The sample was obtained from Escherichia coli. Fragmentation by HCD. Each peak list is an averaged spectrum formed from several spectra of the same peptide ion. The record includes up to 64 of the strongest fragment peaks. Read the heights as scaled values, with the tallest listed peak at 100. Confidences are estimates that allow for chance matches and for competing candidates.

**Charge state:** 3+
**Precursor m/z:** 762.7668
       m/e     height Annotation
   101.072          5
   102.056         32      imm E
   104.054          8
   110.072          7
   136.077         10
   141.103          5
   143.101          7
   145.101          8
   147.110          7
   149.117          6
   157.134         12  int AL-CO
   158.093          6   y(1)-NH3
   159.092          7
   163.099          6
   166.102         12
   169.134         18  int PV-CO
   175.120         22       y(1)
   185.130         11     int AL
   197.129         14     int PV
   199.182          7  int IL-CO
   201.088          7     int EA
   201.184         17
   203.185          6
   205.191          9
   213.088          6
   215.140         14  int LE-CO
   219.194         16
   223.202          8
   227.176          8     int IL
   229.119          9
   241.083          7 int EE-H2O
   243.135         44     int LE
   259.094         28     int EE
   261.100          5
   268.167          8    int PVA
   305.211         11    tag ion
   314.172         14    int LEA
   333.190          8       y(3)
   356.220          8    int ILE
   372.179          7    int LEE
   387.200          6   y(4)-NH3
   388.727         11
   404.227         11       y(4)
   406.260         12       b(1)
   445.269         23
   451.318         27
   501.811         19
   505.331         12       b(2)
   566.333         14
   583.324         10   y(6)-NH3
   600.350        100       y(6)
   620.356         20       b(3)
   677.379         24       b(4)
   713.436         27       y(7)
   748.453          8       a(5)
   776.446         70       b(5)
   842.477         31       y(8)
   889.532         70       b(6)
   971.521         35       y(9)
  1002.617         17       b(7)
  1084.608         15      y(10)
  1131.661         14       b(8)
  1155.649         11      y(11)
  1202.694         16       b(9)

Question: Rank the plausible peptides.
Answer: (+304.21)-TVN(+0.98)GVILEALEEIPVAGTR
Confidence: 99%
Other possibilities: nothing close

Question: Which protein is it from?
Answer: UPF0053 inner membrane protein YfjD (yfjD, P37908), residues 375 to 393.

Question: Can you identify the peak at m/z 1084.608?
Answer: The ion y(10) accounts for m/z 1084.608: the last 10 residues (LEEIPVAGTR), charge 1+.

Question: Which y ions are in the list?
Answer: y1, y3, y4, y6, y7, y8, y9, y10 and y11.